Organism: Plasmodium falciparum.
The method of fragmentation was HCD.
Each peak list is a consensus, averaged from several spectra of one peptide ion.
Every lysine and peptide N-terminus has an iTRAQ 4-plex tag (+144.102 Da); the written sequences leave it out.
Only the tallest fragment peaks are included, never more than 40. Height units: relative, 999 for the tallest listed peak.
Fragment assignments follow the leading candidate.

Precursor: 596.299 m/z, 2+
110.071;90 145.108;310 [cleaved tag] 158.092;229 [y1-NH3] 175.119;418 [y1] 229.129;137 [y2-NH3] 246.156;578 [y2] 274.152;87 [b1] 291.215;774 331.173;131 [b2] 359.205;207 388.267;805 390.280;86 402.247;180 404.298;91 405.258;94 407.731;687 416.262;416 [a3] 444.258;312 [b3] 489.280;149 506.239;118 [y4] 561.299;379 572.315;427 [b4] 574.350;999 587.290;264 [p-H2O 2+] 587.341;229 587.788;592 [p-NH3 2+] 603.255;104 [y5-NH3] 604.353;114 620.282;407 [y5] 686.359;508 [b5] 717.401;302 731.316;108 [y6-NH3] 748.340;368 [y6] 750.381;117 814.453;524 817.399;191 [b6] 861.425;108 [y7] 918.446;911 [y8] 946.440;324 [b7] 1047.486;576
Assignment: EGLQNMEAR, high, 99%
Calculated monoisotopic mass: 1190.5836 Da
Residues the ladder does not order: none